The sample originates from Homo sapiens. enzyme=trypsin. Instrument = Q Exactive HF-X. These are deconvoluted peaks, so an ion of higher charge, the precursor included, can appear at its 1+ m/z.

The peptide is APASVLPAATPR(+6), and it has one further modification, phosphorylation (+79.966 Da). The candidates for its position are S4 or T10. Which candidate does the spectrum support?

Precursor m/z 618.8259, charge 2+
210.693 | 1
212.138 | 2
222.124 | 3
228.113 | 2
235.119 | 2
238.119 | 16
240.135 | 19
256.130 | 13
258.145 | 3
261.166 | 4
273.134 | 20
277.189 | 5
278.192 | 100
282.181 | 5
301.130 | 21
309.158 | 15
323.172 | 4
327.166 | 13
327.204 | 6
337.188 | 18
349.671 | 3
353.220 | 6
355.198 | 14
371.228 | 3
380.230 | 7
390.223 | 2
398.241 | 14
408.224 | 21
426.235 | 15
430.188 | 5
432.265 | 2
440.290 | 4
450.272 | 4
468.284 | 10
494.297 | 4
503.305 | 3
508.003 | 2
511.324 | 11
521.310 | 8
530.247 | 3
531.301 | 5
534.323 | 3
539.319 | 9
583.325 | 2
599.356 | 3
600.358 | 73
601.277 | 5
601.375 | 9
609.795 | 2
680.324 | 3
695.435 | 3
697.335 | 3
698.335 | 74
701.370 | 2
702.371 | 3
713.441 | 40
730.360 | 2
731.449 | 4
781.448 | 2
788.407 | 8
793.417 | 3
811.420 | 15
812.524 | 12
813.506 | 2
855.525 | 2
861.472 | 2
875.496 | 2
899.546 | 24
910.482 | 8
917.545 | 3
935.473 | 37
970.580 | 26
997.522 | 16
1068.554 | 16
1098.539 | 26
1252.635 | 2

Site: T10. Peptide: APASVLPAAT(ph)PR(+6). b4 at 327.166, b5 at 426.235 and y7 at 811.420: consistent with T10, not with S4.

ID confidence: 99%
Peak assignments: y2 at 278.19 | y4 at 530.25 | y5 at 601.28 | y6 at 698.34 | y6^2 at 349.67 | y7 at 811.42 | y8 at 910.48 | y9 at 997.52 | y10 at 1068.55 | b3 at 240.14 | b4 at 327.17 | b5 at 426.24 | b6 at 539.32 | y2-17 at 261.17 | y4-98 at 432.27 | y5-98 at 503.31 | y6-98 at 600.36 | y6-18 at 680.32 | y7-98 at 713.44 | y9-98 at 899.55 | y9-98^2 at 450.27 | y10-98 at 970.58 | y11-98^2 at 534.32 | b3-18 at 222.12 | b4-18 at 309.16 | b5-18 at 408.22 | b6-18 at 521.31 | a3 at 212.14 | a5 at 398.24 | a6 at 511.32 | PAS-18 internal at 238.12 | PAS internal at 256.13 | ASV internal at 258.15 | LPA internal at 282.18 | LPAA internal at 353.22 | PASV internal at 355.20 | ASVL internal at 371.23 | PASVL internal at 468.28